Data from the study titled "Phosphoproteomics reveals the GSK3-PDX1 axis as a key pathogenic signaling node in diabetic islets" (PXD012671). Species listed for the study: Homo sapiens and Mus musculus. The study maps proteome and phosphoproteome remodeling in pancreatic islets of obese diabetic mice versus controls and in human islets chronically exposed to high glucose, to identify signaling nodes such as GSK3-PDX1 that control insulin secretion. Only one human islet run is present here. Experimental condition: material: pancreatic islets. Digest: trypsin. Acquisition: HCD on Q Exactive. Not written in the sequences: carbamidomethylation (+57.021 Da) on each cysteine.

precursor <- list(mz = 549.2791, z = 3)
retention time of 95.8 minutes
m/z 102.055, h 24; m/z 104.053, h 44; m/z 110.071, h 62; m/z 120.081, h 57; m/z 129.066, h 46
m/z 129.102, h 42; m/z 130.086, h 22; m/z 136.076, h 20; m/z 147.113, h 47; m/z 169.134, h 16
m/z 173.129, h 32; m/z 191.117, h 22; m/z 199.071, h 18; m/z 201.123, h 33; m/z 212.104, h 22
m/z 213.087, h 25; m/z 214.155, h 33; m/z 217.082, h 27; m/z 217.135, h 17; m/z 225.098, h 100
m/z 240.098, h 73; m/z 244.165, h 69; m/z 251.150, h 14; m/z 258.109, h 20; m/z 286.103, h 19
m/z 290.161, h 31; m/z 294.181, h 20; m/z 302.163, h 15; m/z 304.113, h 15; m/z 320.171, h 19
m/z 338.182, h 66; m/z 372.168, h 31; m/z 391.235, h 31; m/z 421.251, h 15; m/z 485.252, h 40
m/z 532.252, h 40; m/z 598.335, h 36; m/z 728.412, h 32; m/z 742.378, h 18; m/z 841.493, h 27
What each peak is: {"147.113": "y1", "244.165": "y2", "728.412": "y6", "841.493": "y7", "421.251": "y7++", "258.109": "b2", "129.102": "y1-H2O", "130.086": "y1-NH3", "240.098": "b2-H2O", "102.055": "a1", "286.103": "int. SES-H2O", "304.113": "int. SES", "372.168": "int. SFH", "485.252": "int. LSFH", "104.053": "Imm-M", "110.071": "Imm-H", "120.081": "Imm-F"}
Suggested sequence: EQMSESILSFHIPK - probable, 90%
Chemical formula: C73H116N18O23S
Monoisotopic mass: 1644.8181 Da
Precursor error: -1.6 ppm
Matched intensity: 48%
Bonds covered: 5 of 13
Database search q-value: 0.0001
Residues the ladder does not order: E1-Q2, M3-I7, S9-I12